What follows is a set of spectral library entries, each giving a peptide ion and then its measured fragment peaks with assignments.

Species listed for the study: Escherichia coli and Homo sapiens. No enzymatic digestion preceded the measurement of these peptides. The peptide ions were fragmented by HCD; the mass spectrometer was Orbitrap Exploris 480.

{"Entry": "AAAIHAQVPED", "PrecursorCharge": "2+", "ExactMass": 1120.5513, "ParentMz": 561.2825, "mz": [110.071, 115.087, 120.081, 129.102, 132.102, 134.045, 134.993, 136.076, 143.082, 147.076, 156.077, 159.092, 167.020, 173.129, 187.144, 188.071, 197.128, 199.108, 199.180, 201.124, 209.104, 212.082, 214.118, 215.140, 227.103, 234.107, 245.077, 263.087, 331.123, 337.162, 342.129, 360.140, 367.719, 380.708, 408.236, 436.232, 459.206, 464.263, 507.310, 521.282, 535.299, 549.313, 552.326, 592.328, 620.352, 621.347, 628.040, 635.365, 646.347, 649.345, 663.358, 691.390, 692.385, 694.381, 717.394, 718.434, 726.378, 734.432, 743.410, 745.408, 762.426, 765.277, 797.386, 894.321], "height": [307, 89, 111, 549, 41, 88, 37, 105, 74, 56, 42, 35, 39, 61, 52, 68, 50, 328, 62, 80, 52, 40, 47, 102, 611, 61, 168, 110, 49, 94, 191, 1000, 37, 40, 36, 70, 35, 179, 45, 62, 263, 46, 127, 43, 78, 45, 44, 84, 40, 80, 823, 88, 37, 72, 38, 39, 62, 184, 56, 64, 873, 41, 40, 74], "label": ["Imm-H", "a2", "", "", "", "y1", "", "", "b2", "", "", "", "", "", "", "", "internal-VP", "internal-PE-CO", "", "", "internal-HA", "", "b3", "", "internal-PE", "", "y2-H2O", "y2", "", "internal-HAQ", "y3-H2O", "y3", "", "", "", "internal-HAQV", "y4", "b5", "", "", "b6", "", "", "", "", "", "", "a7", "", "", "b7", "", "", "", "", "", "", "a8", "", "", "b8", "", "", ""]}
Est. probability: 0.99